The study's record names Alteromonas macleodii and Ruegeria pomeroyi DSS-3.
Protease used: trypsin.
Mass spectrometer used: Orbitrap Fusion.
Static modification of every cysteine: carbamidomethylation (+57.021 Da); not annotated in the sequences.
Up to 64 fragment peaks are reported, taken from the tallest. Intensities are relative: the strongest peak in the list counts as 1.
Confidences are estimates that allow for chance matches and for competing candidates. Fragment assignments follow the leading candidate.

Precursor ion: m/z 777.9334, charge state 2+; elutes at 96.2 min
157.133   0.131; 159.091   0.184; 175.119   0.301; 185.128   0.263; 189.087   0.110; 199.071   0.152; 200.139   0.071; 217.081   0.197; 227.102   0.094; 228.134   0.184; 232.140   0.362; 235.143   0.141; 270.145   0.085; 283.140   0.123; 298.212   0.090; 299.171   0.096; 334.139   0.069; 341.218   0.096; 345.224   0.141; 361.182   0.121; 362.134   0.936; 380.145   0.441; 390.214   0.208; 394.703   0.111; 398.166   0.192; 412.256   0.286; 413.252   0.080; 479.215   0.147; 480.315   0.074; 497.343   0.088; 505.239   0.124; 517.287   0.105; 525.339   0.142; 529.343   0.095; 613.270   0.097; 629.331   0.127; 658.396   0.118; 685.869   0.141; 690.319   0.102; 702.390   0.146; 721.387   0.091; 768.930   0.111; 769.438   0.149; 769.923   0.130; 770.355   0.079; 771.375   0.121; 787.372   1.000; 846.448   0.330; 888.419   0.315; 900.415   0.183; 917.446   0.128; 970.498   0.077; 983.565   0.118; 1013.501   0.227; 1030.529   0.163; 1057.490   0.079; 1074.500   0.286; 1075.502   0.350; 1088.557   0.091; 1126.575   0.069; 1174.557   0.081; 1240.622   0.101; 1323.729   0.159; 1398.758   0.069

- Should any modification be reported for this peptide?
  No modifications to list.

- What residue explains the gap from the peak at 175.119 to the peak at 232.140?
  The spacing of 57.021 matches glycine (G), whose residue mass is 57.021.

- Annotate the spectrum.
  175.12 y1 | 232.14 y2 | 361.18 y3 | 517.29 y4 | 394.70 y7^2 | 917.45 y8 | 1030.53 y9 | 629.33 y11^2 | 685.87 y12^2 | 721.39 y13^2 | 185.13 b2 | 298.21 b3 | 412.26 b4 | 525.34 b5 | 1323.73 b12 | 771.38 y7-17 | 900.42 y8-17 | 1013.50 y9-17 | 1126.58 y10-17 | 1240.62 y11-17 | 157.13 a2 | 497.34 a5 | 768.93 precursor-18^2 | 299.17 int ALN | 341.22 int LNI | 769.44 precursor-18^2 13C

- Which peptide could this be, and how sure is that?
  {"LALNIIEAAEREGR": 0.99}
Likely also present: DTYVWTPGQDGWK [z=2] - 217.08 b2 | 380.15 b3 | 390.21 y3 | 479.22 b4 | 505.24 y4 | 690.32 y6 | 787.37 y7 | 888.42 y8 | 1074.50 y9